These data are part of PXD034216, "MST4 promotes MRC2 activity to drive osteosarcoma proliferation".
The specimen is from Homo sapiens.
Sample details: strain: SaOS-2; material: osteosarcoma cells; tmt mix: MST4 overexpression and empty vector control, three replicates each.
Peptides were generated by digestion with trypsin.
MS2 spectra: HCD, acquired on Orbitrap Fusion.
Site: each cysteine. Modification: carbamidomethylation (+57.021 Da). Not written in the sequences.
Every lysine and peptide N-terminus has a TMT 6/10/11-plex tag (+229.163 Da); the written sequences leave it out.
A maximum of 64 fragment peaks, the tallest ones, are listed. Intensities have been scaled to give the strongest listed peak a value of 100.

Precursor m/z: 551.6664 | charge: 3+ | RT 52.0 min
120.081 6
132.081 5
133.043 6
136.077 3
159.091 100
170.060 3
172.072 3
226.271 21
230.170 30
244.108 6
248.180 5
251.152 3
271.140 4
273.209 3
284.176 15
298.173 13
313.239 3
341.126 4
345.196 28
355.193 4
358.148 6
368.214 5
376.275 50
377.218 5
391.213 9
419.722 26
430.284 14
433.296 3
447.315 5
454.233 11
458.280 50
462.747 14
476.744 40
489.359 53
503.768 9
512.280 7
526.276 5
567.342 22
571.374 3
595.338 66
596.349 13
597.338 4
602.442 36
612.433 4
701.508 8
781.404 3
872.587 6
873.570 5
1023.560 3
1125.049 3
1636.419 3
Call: DLHWGNVLLK
Confidence: 0.99
Error: -2.5 ppm
Backbone bonds with an ion: 9 of 9
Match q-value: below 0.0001
Protein match: Serine/threonine-protein kinase haspin (HASPIN, Q8TF76)
Species: Homo sapiens
Residues whose order the peaks leave open: none
Fragment annotation:
120.081 6 n/a
132.081 5 n/a
133.043 6 n/a
136.077 3 n/a
159.091 100 imm W
170.060 3 n/a
172.072 3 int. GN
226.271 21 n/a
230.170 30 intact tag
244.108 6 int. WG
248.180 5 n/a
251.152 3 int. LH
271.140 4 int. GNV
273.209 3 n/a
284.176 15 n/a
298.173 13 b3²⁺
313.239 3 n/a
341.126 4 n/a
345.196 28 b1
355.193 4 n/a
358.148 6 int. WGN
368.214 5 n/a
376.275 50 y1
377.218 5 n/a
391.213 9 b4²⁺
419.722 26 b5²⁺
430.284 14 a2
433.296 3 n/a
447.315 5 n/a
454.233 11 n/a
458.280 50 b2
462.747 14 n/a
476.744 40 b6²⁺
489.359 53 y2
503.768 9 n/a
512.280 7 n/a
526.276 5 b7²⁺
567.342 22 a3
571.374 3 n/a
595.338 66 b3
596.349 13 n/a
597.338 4 n/a
602.442 36 y3
612.433 4 n/a
701.508 8 y4
781.404 3 n/a
872.587 6 n/a
873.570 5 n/a
1023.560 3 n/a
1125.049 3 n/a
1636.419 3 n/a